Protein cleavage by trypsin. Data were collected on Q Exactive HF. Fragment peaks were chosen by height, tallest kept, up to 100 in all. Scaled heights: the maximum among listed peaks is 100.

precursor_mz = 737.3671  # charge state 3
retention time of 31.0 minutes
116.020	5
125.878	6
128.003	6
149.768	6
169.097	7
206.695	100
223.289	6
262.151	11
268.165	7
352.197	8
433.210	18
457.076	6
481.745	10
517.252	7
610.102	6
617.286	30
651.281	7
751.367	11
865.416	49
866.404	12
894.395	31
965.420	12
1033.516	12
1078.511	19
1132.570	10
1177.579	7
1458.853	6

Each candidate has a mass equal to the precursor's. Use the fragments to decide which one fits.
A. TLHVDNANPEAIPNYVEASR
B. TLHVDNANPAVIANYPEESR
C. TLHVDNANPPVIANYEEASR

Choice B (TLHVDNANPAVIANYPEESR).

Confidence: 99%
Assigned peaks: 169.097 -> int. PA, 262.151 -> y2, 268.165 -> int. PAV, 352.197 -> b3, 433.210 -> b8++, 481.745 -> b9++, 517.252 -> b10++, 617.286 -> y5, 751.367 -> b7, 865.416 -> b8, 894.395 -> y7, 965.420 -> y8, 1033.516 -> b10, 1078.511 -> y9, 1132.570 -> b11, 1177.579 -> y10